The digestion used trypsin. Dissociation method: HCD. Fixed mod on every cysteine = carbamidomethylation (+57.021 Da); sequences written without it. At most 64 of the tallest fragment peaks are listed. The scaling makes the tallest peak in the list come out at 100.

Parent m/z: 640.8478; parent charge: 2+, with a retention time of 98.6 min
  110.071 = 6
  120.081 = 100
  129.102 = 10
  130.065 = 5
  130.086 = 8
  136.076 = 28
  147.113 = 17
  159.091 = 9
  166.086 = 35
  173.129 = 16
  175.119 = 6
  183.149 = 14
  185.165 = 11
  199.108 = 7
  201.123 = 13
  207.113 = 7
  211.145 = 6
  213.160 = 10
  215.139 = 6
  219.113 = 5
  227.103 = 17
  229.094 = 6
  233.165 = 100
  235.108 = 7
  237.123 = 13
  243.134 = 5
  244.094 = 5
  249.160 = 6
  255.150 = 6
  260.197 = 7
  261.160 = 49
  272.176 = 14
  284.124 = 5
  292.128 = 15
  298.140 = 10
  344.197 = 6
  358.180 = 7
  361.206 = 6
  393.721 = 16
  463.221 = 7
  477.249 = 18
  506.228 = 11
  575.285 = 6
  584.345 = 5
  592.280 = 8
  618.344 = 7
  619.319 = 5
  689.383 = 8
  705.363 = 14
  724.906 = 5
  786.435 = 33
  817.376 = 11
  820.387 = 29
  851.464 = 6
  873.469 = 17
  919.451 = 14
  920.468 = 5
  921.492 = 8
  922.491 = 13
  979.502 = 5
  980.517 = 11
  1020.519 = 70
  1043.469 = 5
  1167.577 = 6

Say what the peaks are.
147.11 (y1) | 361.21 (y3) | 618.34 (y6) | 689.38 (y7) | 786.44 (y8) | 393.72 (y8^2) | 873.47 (y9) | 261.16 (b2) | 129.10 (y1-H2O) | 130.09 (y1-NH3) | 477.25 (b4-H2O) | 233.17 (a2) | 185.17 (internal-IV-CO) | 207.11 (internal-FS-CO) | 213.16 (internal-IV) | 235.11 (internal-FS) | 120.08 (immonium F)

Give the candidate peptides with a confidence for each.
FIFSPASGIVDK (99%)

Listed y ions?
y1, y3, y6, y7, y8 and y9.

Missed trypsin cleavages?
Missed cleavages: none.